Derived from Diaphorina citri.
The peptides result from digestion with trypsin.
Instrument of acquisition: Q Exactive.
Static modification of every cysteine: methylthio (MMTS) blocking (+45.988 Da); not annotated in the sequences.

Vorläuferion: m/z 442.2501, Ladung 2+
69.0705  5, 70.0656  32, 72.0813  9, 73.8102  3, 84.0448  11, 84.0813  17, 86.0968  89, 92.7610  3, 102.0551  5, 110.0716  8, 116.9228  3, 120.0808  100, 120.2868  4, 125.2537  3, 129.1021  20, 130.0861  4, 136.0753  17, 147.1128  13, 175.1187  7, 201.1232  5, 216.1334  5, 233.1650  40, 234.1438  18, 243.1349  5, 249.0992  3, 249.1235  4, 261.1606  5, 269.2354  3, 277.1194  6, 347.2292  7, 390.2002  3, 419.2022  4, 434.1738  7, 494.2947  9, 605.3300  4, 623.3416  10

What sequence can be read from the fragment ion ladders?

A precursor at m/z 442.2501 with charge 2+ means a neutral mass of 882.486 Da.

The y ladder begins at 19.018 (water plus a proton) and is read from the C-terminus:
y1 147.1128: +128.0950 = K
y2 234.1438: +87.0310 = S
y3 347.2292: +113.0854 = L/I
y4 494.2947: +147.0655 = F
y5 623.3416: +129.0469 = E
Intact peptide (MH+) less the final y ion: 260.15 = tentatively F + L/I, order unknown

b ions, from the N-terminus, starting at a proton (1.007):
b2 261.1606: +260.1533 = tentatively F + L/I, order unknown
b3 390.2002: +129.0396 = E

The steps fix [gap 260.1533]EFLSK, where a mass stands for residues that they leave open. Read L as L or I.

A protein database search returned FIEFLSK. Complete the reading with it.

Gap 260.1533 -> FI (260.152)
Peptide mass: 882.485 Da (calculated).

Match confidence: high, 99%
Annotated peaks: 84.0448 = imm E-H2O | 84.0813 = imm K-NH3 | 86.0968 = imm L/I | 102.0551 = imm E | 120.0808 = imm F | 129.1021 = y1-H2O | 130.0861 = y1-NH3 | 147.1128 = y1 | 201.1232 = LS internal | 216.1334 = y2-H2O | 233.1650 = a2 | 234.1438 = y2 | 243.1349 = IE internal | 249.1235 = EF-CO internal | 261.1606 = b2 | 277.1194 = EF internal | 347.2292 = y3 | 390.2002 = b3 | 494.2947 = y4 | 605.3300 = y5-H2O | 623.3416 = y5